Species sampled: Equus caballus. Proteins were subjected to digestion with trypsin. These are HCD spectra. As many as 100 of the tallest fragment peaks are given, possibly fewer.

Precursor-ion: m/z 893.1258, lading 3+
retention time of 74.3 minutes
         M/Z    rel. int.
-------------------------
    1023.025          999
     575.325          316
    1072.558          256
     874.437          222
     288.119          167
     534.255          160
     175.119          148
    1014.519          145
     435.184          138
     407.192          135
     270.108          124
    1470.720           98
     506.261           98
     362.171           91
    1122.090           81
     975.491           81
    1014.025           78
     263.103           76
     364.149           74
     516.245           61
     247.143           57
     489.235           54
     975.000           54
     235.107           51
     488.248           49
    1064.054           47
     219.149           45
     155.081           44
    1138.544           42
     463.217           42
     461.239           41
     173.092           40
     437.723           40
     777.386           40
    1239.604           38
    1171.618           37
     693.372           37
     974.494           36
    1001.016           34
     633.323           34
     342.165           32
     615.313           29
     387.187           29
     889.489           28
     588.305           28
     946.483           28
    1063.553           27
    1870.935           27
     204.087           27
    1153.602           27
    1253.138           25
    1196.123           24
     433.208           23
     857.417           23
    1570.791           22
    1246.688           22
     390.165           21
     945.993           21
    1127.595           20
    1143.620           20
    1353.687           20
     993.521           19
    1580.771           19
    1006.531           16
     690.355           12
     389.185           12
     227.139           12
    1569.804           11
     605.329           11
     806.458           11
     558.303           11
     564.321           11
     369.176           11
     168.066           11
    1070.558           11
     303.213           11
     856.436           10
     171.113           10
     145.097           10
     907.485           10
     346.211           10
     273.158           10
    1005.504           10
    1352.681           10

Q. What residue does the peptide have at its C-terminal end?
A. Arginine, R.

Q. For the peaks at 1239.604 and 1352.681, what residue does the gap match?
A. The gap equals 113.077 and corresponds to leucine or isoleucine (L/I), which has a residue mass of 113.084.

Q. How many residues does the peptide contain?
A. The peptide has 25 residues.

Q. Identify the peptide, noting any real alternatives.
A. ATDFVVPGPGRVEITYTPSDGSQKR (confidence 0.99)

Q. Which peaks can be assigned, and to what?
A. 175.119 (y1 +R) | 303.213 (y2 +K) | 575.325 (y5 +GSQ) | 690.355 (y6 +D) | 777.386 (y7 +S) | 874.437 (y8 +P) | 437.723 (y8^2) | 975.491 (y9 +T) | 488.248 (y9^2) | 1138.544 (y10 +Y) | 1239.604 (y11 +T) | 1352.681 (y12 +I) | 1580.771 (y14 +VE) | 945.993 (y17^2 +PGR) | 974.494 (y18^2 +G) | 1023.025 (y19^2 +P) | 1072.558 (y20^2 +V) | 1122.090 (y21^2 +V) | 1253.138 (y23^2 +DF) | 173.092 (b2 +AT) | 288.119 (b3 +D) | 435.184 (b4 +F) | 534.255 (b5 +V) | 633.323 (b6 +V) | 558.303 (y5-17) | 856.436 (y8-18) | 857.417 (y8-17) | 1014.025 (y19-18^2) | 1014.519 (y19-17^2) | 1063.553 (y20-18^2) | 1064.054 (y20-17^2) | 155.081 (b2-18) | 270.108 (b3-18) | 516.245 (b5-18) | 615.313 (b6-18) | 145.097 (a2) | 407.192 (a4) | 506.261 (a5) | 605.329 (a6) | 219.149 (int FV-28) | 235.107 (int DF-28) | 247.143 (int FV) | 263.103 (int DF) | 346.211 (int FVV) | 362.171 (int DFV) | 364.149 (int TDF) | 461.239 (int DFVV) | 463.217 (int TDFV) | 564.321 (int PGPGRV) | 975.000 (y18^2 iso1)

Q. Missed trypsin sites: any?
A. Yes; the enzyme missed 2, after R11 and K24.

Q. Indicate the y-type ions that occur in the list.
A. y1, y2, y5, y6, y7, y8, y9, y10, y11, y12, y14, y17, y18, y19, y20, y21 and y23.

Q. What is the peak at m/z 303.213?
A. For m/z 303.213, the assignment is y2: the last 2 residues (KR), charge 1+.

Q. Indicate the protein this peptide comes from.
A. isocitrate dehydrogenase (NADP(+)) (IDH1, A0A9L0TM63), residues 368 to 392.